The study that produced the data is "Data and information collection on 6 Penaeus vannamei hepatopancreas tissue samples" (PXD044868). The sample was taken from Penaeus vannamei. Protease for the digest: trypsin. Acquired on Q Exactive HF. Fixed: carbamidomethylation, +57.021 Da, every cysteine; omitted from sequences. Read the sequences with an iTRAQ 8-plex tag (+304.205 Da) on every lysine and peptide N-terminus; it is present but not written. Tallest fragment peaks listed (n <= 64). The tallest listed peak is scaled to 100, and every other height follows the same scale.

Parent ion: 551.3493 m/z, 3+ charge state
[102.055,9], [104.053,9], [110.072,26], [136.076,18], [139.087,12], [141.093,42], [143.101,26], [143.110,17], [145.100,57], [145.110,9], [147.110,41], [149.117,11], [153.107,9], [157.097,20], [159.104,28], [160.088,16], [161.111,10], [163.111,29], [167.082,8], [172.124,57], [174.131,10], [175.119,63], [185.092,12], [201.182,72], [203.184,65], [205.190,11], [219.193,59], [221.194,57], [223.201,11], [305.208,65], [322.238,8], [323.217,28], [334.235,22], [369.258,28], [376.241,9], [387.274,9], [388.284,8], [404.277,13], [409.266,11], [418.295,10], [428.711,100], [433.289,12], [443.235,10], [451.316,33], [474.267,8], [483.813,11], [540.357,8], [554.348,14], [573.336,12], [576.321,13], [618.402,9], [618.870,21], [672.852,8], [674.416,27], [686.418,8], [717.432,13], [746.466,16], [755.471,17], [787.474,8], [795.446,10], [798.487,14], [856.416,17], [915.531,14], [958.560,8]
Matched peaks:
175.119,y_1 +R
474.267,y_4 +GLE
573.336,y_5 +V
686.418,y_6 +I
787.474,y_7 +T
915.531,y_8 +Q
369.258,b_1^2 +K
433.289,b_2^2 +Q
483.813,b_3^2 +T
540.357,b_4^2 +I
618.402,b_6^2 +VG
102.055,imm(E)
Ranked matches:
* KQTIVGLER - good
Mods: only the fixed ones
Error: +1.1 ppm
Intensity explained: 13%
Bond coverage: 7 of 8
Source protein: Uso1p (C7M84_010184, A0A423T4T4)
Taxon: Penaeus vannamei